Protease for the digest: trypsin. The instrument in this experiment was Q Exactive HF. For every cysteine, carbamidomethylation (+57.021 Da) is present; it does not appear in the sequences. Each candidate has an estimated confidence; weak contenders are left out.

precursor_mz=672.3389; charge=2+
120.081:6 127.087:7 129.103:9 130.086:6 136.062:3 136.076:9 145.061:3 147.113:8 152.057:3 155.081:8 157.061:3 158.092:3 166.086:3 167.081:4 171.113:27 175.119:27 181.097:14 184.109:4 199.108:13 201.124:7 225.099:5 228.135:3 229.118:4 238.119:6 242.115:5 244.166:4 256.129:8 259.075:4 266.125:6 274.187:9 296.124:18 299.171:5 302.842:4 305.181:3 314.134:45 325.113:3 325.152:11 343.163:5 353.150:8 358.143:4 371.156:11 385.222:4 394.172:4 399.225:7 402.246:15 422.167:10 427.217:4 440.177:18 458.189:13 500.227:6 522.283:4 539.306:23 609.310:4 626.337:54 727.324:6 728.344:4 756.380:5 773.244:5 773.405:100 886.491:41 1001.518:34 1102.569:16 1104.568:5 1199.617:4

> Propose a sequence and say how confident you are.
{"SGPTDIFSHQVR": "99%"}

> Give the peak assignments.
175.119 -> y1+ | 274.187 -> y2+ | 402.246 -> y3+ | 539.306 -> y4+ | 626.337 -> y5+ | 773.405 -> y6+ | 886.491 -> y7+ | 1001.518 -> y8+ | 1102.569 -> y9+ | 1199.617 -> y10+ | 145.061 -> b2+ | 242.115 -> b3+ | 343.163 -> b4+ | 458.189 -> b5+ | 158.092 -> y1-NH3+ | 385.222 -> y3-NH3+ | 522.283 -> y4-NH3+ | 609.310 -> y5-NH3+ | 756.380 -> y6-NH3+ | 325.152 -> b4-H2O+ | 440.177 -> b5-H2O+ | 127.087 -> int. GP-CO | 155.081 -> int. GP | 171.113 -> int. PT-CO | 181.097 -> int. PT-H2O | 199.108 -> int. PT | 201.124 -> int. DI-CO | 225.099 -> int. SH | 228.135 -> int. QV | 229.118 -> int. DI | 238.119 -> int. GPT-H2O | 256.129 -> int. GPT | 266.125 -> int. HQ | 296.124 -> int. PTD-H2O | 314.134 -> int. PTD | 371.156 -> int. GPTD | 427.217 -> int. PTDI | 500.227 -> int. FSHQ | 120.081 -> imm(F)

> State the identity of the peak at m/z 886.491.
At m/z 886.491: y7+, corresponding to the last 7 residues (IFSHQVR), charge 1+.

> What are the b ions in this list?
b2, b3, b4 and b5.